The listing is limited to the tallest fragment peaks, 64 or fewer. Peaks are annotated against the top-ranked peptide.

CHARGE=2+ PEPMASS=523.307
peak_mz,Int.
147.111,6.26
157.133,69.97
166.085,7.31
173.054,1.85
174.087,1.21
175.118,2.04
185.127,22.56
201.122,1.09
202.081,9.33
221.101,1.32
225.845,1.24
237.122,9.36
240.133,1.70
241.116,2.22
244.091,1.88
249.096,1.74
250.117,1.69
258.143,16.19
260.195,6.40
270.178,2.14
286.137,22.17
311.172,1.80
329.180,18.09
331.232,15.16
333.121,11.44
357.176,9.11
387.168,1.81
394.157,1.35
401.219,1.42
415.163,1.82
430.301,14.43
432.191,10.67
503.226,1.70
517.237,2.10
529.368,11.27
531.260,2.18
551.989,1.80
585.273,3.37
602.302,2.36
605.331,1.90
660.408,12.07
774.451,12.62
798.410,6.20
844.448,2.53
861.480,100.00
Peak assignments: 147.111 (y1), 260.195 (y2), 331.232 (y3), 430.301 (y4), 529.368 (y5), 660.408 (y6), 774.451 (y7), 861.480 (y8), 185.127 (b2), 517.237 (b5), 844.448 (y8-NH3), 157.133 (a2), 174.087 (SN-CO internal), 201.122 (IS internal), 202.081 (SN internal), 270.178 (VVA internal), 333.121 (SNM internal), 401.219 (MVVA internal), 432.191 (SNMV internal)
Putative IDs:
- AISNMVVALK (prob. 99%)
PTMs: none
Elemental formula: C46H84N12O13S
Bond coverage: 8 of 9
Neutral mass: 1044.599 Da

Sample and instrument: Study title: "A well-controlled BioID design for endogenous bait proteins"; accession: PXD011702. Species sampled: Homo sapiens. Recorded for this sample: strain: HCT116; material: cells; treatment: doxorubicin and biotin; dose: doxorubicin 1 µM; biotin 50 µM; time: 24 h; medium: McCoy's 5A with dialyzed FBS; extract: streptavidin enrichment of biotinylated proteins. The digesting enzyme was trypsin. Recorded on Q Exactive. Charge deconvolution was applied to those fragments whose charge was readable.